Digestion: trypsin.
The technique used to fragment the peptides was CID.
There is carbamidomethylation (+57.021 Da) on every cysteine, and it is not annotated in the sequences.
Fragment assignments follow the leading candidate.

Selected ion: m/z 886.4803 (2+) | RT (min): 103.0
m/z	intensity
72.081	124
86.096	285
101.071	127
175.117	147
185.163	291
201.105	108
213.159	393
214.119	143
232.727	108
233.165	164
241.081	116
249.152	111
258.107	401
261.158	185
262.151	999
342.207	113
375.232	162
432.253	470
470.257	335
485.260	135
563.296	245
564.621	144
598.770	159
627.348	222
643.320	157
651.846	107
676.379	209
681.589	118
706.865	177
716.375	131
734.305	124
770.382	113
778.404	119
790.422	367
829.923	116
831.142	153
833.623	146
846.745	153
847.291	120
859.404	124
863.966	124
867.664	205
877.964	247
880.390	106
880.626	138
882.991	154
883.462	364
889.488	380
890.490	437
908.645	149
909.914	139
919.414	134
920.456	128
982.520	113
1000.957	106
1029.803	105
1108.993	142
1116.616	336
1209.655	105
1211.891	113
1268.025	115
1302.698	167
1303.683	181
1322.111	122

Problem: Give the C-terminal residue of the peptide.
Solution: Residue: arginine (R).

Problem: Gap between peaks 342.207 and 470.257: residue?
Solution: Peak-to-peak difference 128.050; matches glutamine (Q), residue mass 128.059.

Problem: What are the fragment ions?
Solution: 175.12 -> y1, 262.15 -> y2, 375.23 -> y3, 432.25 -> y4, 563.30 -> y5, 676.38 -> y6, 790.42 -> y7, 889.49 -> y8, 1116.62 -> y10, 1302.70 -> y11, 651.85 -> y11++, 829.92 -> y14++, 213.16 -> b2, 342.21 -> b3, 470.26 -> b4, 770.38 -> b6, 883.46 -> b7, 982.52 -> b8, 1209.66 -> b10, 706.87 -> y12-H2O++, 185.16 -> a2, 877.96 -> parent-NH3++, 214.12 -> int VN, 258.11 -> int EQ, 72.08 -> imm V, 86.10 -> imm L/I, 101.07 -> imm Q

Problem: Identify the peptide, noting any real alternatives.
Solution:
* IVEQWNLVNLMGISR (99%)

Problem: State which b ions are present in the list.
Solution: b2, b3, b4, b6, b7, b8 and b10.

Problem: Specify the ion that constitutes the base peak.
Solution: The annotation at m/z 262.151 is y2, which stands for the last 2 residues (SR), charge 1+.